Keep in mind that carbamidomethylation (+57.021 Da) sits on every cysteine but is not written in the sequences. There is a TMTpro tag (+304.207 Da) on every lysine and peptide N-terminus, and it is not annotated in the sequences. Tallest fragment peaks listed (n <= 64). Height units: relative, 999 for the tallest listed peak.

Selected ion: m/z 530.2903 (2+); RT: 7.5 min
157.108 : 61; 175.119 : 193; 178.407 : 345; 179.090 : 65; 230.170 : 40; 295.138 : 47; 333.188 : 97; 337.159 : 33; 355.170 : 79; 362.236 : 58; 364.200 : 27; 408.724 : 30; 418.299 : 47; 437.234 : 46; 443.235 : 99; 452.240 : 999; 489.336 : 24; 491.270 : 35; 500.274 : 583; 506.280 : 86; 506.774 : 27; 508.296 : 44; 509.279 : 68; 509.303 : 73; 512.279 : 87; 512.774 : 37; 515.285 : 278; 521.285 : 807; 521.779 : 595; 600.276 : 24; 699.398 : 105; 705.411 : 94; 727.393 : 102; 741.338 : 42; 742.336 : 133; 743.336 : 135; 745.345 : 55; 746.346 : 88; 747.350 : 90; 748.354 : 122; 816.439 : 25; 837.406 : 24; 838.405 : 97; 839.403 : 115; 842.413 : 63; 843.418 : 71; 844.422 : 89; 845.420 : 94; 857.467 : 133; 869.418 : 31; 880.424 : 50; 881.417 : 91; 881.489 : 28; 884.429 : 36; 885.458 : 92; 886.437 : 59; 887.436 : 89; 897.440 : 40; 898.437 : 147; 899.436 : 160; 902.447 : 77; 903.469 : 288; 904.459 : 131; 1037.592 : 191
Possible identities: no reliable match

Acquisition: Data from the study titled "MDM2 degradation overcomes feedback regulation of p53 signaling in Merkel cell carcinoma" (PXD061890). The sample analysed here came from Homo sapiens. Protease used: trypsin. Acquisition details: instrument Orbitrap Fusion Lumos, fragmentation HCD.